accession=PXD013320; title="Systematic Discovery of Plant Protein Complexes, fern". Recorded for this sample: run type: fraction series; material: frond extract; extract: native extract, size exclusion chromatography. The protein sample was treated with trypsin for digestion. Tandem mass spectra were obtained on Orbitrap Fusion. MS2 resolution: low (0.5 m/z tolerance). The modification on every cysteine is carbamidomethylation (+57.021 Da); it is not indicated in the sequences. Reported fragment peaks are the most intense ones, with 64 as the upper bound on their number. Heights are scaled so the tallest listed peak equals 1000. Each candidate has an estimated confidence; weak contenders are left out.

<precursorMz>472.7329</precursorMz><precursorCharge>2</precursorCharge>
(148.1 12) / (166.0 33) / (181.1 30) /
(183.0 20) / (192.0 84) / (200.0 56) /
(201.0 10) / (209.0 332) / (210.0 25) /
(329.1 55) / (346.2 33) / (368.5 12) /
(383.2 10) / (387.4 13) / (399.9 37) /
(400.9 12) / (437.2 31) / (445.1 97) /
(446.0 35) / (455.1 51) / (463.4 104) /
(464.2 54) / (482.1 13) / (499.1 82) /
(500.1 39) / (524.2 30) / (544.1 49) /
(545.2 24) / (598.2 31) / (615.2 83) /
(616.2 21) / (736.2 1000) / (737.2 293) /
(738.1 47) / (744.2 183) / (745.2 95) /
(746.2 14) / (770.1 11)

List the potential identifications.
AHPDSYVR
Posterior probability: 90%

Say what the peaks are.
181.1 a2 | 192.0 b2-NH3 | 209.0 b2 | 437.2 y3 | 463.4 p-H2O²⁺ | 524.2 y4 | 736.2 y6 | 737.2 y6+i

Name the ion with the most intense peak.
The annotation at m/z 736.2 is y6, which stands for the last 6 residues (PDSYVR), charge 1+.

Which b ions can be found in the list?
b2.

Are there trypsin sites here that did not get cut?
None were missed.